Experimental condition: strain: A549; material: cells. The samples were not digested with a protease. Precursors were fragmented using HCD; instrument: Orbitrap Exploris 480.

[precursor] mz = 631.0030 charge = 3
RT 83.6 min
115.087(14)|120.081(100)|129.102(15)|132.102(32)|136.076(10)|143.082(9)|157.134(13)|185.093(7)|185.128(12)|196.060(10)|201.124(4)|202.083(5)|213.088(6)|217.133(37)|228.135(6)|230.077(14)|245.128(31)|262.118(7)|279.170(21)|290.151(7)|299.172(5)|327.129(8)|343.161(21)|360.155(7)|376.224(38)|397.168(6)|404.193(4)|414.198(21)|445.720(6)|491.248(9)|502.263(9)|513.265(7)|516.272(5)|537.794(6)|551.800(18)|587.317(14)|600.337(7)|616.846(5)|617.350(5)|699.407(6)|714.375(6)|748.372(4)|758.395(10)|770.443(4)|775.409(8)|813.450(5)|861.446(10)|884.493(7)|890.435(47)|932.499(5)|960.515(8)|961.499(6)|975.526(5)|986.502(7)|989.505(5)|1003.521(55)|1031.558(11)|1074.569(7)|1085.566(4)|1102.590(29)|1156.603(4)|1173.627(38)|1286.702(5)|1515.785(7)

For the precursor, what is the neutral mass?
1889.987 Da, found by subtracting 1.00728 from the m/z and multiplying the difference by 3.

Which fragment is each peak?
115.087  a2
120.081  F immonium
132.102  y1
143.082  b2
157.134  internal AI-CO
185.093  internal DP-CO
185.128  internal AI
202.083  internal NS
213.088  internal DP
217.133  internal PF-CO
228.135  internal IN
230.077  internal ND
245.128  internal PF
262.118  internal FN
279.170  y2
290.151  b3
299.172  internal AIN
327.129  internal NDP
343.161  internal IND
360.155  internal DPF
376.224  y3
404.193  b4
414.198  internal AIND
445.720  b9(2+)
491.248  y4
502.263  b10(2+)
551.800  b11(2+)
587.317  b12(2+)
758.395  b15(2+)
775.409  b8
890.435  b9
975.526  a10
986.502  b10-NH3
1003.521  b10
1085.566  b11-NH3
1102.590  b11
1156.603  b12-NH3
1173.627  b12
1286.702  b13
1515.785  b15

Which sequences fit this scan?
1. AAFNSGKVDIVAINDPFI	high

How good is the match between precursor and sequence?
Theoretical m/z 631.0035; mass error -0.8 ppm.

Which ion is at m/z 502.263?
mz=502.263; ion=b10(2+); description=the first 10 residues (AAFNSGKVDI), charge 2+